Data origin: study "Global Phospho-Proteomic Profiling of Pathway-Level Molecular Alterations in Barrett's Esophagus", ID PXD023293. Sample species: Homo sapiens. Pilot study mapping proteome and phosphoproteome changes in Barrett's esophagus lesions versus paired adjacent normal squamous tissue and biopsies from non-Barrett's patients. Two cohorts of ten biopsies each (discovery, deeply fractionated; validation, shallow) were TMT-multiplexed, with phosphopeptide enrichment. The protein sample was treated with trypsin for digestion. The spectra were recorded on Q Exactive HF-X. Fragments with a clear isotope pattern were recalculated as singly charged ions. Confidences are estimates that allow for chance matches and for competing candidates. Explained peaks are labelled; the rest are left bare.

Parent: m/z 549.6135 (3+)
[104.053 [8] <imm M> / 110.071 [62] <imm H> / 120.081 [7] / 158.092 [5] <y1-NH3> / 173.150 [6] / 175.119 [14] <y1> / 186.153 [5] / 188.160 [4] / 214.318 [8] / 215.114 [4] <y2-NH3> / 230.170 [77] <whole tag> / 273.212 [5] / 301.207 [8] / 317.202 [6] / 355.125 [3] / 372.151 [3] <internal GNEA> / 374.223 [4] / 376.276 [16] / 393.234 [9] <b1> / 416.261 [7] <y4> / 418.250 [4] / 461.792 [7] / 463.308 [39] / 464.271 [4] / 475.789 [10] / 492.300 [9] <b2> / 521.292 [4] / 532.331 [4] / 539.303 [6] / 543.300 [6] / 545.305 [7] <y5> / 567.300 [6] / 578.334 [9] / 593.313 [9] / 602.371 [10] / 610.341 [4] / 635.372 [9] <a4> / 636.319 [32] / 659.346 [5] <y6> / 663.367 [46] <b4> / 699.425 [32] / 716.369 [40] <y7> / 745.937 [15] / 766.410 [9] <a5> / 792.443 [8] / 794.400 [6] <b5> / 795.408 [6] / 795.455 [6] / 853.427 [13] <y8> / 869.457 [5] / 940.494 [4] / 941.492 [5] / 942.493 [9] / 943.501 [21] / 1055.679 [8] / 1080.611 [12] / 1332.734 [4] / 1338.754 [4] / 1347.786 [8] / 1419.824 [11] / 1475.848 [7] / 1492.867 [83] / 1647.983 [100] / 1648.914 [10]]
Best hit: [TMT6plex]-YVGNMHGNEALGR
Estimated confidence: 99%
Competing matches: none
Elemental formula: C67[13C]4H112N21[15N]O21S
Calculated monoisotopic mass: 1645.8198 Da
Precursor mass error: -0.7 ppm
Matched intensity: 36%
Bond coverage: 9 of 12
Protein: Carboxypeptidase N catalytic chain (CPN1, P15169)
Protein positions: 81-93
Species: Homo sapiens
Measured neutral mass: 1645.819 Da
Residues the ladder does not order: G3-N4, A10-G12